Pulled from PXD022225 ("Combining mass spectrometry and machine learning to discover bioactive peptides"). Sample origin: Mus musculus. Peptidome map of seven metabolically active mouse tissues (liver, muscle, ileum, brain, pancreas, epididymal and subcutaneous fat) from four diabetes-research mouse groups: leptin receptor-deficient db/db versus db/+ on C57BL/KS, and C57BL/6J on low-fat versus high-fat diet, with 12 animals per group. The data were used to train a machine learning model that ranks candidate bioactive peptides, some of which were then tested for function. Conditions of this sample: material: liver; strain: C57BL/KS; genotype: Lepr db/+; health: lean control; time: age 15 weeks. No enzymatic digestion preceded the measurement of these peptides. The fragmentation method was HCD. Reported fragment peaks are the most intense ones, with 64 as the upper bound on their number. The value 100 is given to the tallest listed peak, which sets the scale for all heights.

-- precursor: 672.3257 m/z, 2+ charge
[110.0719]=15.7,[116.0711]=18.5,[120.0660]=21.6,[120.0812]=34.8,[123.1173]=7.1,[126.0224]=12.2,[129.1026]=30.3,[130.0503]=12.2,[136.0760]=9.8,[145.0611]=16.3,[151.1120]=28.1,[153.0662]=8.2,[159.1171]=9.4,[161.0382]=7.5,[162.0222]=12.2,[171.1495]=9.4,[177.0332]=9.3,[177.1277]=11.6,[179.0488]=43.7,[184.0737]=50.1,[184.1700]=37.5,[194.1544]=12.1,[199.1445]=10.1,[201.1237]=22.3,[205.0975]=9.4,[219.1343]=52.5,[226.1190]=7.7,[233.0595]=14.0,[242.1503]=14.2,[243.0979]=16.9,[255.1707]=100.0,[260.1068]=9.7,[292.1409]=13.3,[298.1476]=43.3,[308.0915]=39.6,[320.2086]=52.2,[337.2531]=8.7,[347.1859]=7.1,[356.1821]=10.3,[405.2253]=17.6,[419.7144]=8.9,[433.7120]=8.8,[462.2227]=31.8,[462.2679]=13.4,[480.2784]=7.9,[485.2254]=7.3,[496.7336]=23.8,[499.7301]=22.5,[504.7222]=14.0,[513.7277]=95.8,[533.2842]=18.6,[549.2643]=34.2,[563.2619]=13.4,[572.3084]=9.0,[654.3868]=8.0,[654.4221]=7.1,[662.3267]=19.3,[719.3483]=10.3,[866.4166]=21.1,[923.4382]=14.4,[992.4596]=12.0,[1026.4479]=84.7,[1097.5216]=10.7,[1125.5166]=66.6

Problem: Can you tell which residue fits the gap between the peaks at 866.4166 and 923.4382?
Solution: Peak-to-peak difference 57.0216; matches glycine (G), residue mass 57.0215.

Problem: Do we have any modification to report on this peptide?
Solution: No modifications to list.

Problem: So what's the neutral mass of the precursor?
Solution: First m/z − 1.00728, then × 2: 1342.637 Da.

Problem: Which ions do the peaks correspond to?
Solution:
120.0660: y1 +T
219.1343: y2 +V
292.1409: b3 +PGH
405.2253: b4 +L
533.2842: b5 +Q
662.3267: b6 +E
719.3483: b7 +G
866.4166: b8 +F
433.7120: b8²⁺
923.4382: b9 +G
462.2227: b9²⁺
1026.4479: b10 +C
513.7277: b10²⁺
1125.5166: b11 +V
563.2619: b11²⁺
201.1237: y2-H2O
504.7222: b10-H2O²⁺
1097.5216: a11
161.0382: int GC
171.1495: int VV-CO
199.1445: int VV
205.0975: int GF
242.1503: int LQ
260.1068: int GCV
110.0719: imm(H)
120.0812: imm(F)

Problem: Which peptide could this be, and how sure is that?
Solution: PGHLQEGFGCVVT
How sure: near certain, 99%